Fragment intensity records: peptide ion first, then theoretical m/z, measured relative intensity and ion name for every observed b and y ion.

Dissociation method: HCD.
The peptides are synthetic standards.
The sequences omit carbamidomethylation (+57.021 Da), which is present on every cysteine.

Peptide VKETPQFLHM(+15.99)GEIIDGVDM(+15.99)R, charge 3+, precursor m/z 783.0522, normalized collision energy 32
mz[175.119] = 21 "y1+"
mz[228.171] = 67 "b2+"
mz[322.154] = 100 "y2+"
mz[357.213] = 46 "b3+"
mz[437.181] = 8 "y3+"
mz[458.261] = 29 "b4+"
mz[540.795] = 6 "b9++"
mz[593.271] = 79 "y5+"
mz[702.816] = 17 "y12++"
mz[707.345] = 27 "b12++"
mz[708.298] = 50 "y6+"
mz[763.887] = 8 "b13++"
mz[821.382] = 40 "y7+"
mz[934.466] = 19 "y8+"
mz[943.525] = 8 "b8+"
mz[945.448] = 54 "y16++"
mz[995.972] = 19 "y17++"
mz[1060.493] = 33 "y18++"
mz[1120.530] = 27 "y10+"

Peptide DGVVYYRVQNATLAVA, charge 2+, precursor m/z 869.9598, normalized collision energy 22
mz[189.123] = 9 "y2+"
mz[260.160] = 5 "y3+"
mz[272.124] = 13 "b3+"
mz[371.193] = 11 "b4+"
mz[373.245] = 4 "y4+"
mz[474.292] = 3 "y5+"
mz[534.256] = 5 "b5+"
mz[597.799] = 4 "b10++"
mz[633.317] = 13 "b11++"
mz[659.372] = 2 "y7+"
mz[683.841] = 43 "b12++"
mz[697.319] = 4 "b6+"
mz[740.383] = 25 "b13++"
mz[775.902] = 100 "b14++"
mz[825.436] = 15 "b15++"
mz[853.420] = 2 "b7+"
mz[952.489] = 5 "b8+"
mz[1042.600] = 2 "y10+"
mz[1080.547] = 12 "b9+"
mz[1194.590] = 4 "b10+"
mz[1205.664] = 2 "y11+"
mz[1265.627] = 8 "b11+"
mz[1366.675] = 8 "b12+"
mz[1368.727] = 4 "y12+"
mz[1479.759] = 7 "b13+"
mz[1550.796] = 7 "b14+"

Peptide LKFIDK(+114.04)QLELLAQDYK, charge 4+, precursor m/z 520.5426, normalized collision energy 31
mz[147.113] = 13 "y1+"
mz[242.186] = 17 "b2+"
mz[310.176] = 33 "y2+"
mz[312.653] = 8 "y5++"
mz[369.195] = 3 "y6++"
mz[389.255] = 8 "b3+"
mz[410.568] = 2 "b9+++"
mz[425.203] = 20 "y3+"
mz[494.285] = 7 "b7++"
mz[502.339] = 9 "b4+"
mz[550.827] = 10 "b8++"
mz[553.262] = 32 "y4+"
mz[613.328] = 4 "y14+++"
mz[615.348] = 29 "b9++"
mz[617.366] = 9 "b5+"
mz[624.299] = 100 "y5+"
mz[671.890] = 28 "b10++"
mz[728.432] = 4 "b11++"
mz[737.383] = 30 "y6+"
mz[850.467] = 12 "y7+"
mz[987.562] = 7 "b7+"
mz[1100.646] = 4 "b8+"
mz[1229.689] = 4 "b9+"

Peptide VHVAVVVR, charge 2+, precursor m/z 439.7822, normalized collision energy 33
mz[175.119] = 23 "y1+"
mz[237.135] = 72 "b2+"
mz[274.187] = 2 "y2+"
mz[336.203] = 12 "b3+"
mz[373.256] = 3 "y3+"
mz[390.248] = 32 "y7++"
mz[407.240] = 3 "b4+"
mz[472.324] = 8 "y4+"
mz[543.361] = 66 "y5+"
mz[642.430] = 100 "y6+"

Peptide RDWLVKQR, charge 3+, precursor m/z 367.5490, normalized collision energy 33
mz[175.119] = 60 "y1+"
mz[216.140] = 3 "y3++"
mz[265.674] = 2 "y4++"
mz[272.135] = 61 "b2+"
mz[286.153] = 16 "b4++"
mz[303.178] = 35 "y2+"
mz[415.256] = 4 "y6++"
mz[431.272] = 100 "y3+"
mz[458.215] = 70 "b3+"
mz[530.341] = 60 "y4+"
mz[571.299] = 53 "b4+"
mz[670.367] = 5 "b5+"

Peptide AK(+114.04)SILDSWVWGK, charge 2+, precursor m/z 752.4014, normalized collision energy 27
mz[147.113] = 4 "y1+"
mz[204.134] = 20 "y2+"
mz[314.182] = 35 "b2+"
mz[390.214] = 37 "y3+"
mz[401.214] = 15 "b3+"
mz[489.282] = 11 "y4+"
mz[514.298] = 9 "b4+"
mz[627.382] = 10 "b5+"
mz[675.361] = 5 "y5+"
mz[716.883] = 16 "y11++"
mz[742.409] = 7 "b6+"
mz[762.393] = 17 "y6+"
mz[829.441] = 3 "b7+"
mz[877.420] = 28 "y7+"
mz[990.504] = 42 "y8+"
mz[1015.521] = 8 "b8+"
mz[1103.588] = 24 "y9+"
mz[1114.589] = 18 "b9+"
mz[1190.620] = 100 "y10+"
mz[1300.668] = 10 "b10+"

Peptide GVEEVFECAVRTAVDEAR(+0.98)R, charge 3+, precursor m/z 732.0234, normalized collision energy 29
mz[157.097] = 27 "b2+"
mz[175.119] = 8 "y1+"
mz[286.140] = 11 "b3+"
mz[373.693] = 2 "y6++"
mz[403.241] = 2 "y3+"
mz[415.182] = 20 "b4+"
mz[514.251] = 9 "b5+"
mz[532.284] = 10 "y4+"
mz[537.786] = 10 "y9++"
mz[587.320] = 6 "y10++"
mz[622.839] = 8 "y11++"
mz[647.311] = 11 "y5+"
mz[689.327] = 1 "b12++"
mz[702.854] = 25 "y12++"
mz[746.379] = 17 "y6+"
mz[767.376] = 33 "y13++"
mz[831.893] = 1 "b15++"
mz[840.910] = 100 "y14++"
mz[890.444] = 38 "y15++"
mz[918.464] = 4 "y8+"
mz[954.965] = 36 "y16++"
mz[1010.476] = 4 "b18++"
mz[1019.487] = 25 "y17++"

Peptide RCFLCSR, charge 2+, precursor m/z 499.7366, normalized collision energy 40
mz[175.119] = 100 "y1+"
mz[262.151] = 16 "y2+"
mz[289.149] = 5 "b4++"
mz[317.139] = 19 "b2+"
mz[422.182] = 20 "y3+"
mz[464.207] = 49 "b3+"
mz[535.266] = 24 "y4+"
mz[577.292] = 47 "b4+"
mz[682.334] = 49 "y5+"
mz[737.322] = 12 "b5+"
mz[824.354] = 12 "b6+"
mz[842.365] = 60 "y6+"